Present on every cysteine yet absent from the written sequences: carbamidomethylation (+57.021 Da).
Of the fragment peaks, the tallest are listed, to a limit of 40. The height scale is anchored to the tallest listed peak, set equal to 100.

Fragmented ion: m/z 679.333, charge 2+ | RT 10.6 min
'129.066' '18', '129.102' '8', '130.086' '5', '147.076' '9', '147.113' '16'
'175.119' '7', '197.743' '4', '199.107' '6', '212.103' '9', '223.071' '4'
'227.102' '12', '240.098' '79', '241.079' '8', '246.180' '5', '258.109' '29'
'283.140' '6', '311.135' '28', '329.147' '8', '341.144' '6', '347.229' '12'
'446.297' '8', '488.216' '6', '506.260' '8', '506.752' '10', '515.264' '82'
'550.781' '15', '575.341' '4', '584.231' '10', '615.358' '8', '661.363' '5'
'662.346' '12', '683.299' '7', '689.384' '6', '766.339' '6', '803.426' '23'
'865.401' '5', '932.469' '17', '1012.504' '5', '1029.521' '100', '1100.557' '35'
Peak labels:
* 147.113 = y1 +K
* 246.180 = y2 +V
* 347.229 = y3 +T
* 446.297 = y4 +V
* 575.341 = y5 +E
* 689.384 = y6 +N
* 803.426 = y7 +N
* 932.469 = y8 +E
* 1029.521 = y9 +P
* 515.264 = y9++
* 1100.557 = y10 +A
* 550.781 = y10++
* 258.109 = b2 +EQ
* 329.147 = b3 +A
* 129.102 = y1-H2O
* 130.086 = y1-NH3
* 1012.504 = y9-NH3
* 506.260 = y9-H2O++
* 506.752 = y9-NH3++
* 240.098 = b2-H2O
* 241.079 = b2-NH3
* 311.135 = b3-H2O
* 199.107 = PE-CO internal
* 227.102 = PE internal
* 341.144 = PEN internal
* 584.231 = PENNE internal
* 683.299 = PENNEV internal
Likeliest peptide: EQAPENNEVTVK
How sure: 99%
Intensity explained: 85% | Cleavages seen: 10 of 11 | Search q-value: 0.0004 | Order not shown by the fragments: E1-Q2

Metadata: Enzymatic digestion was performed using trypsin. Fragmentation by HCD.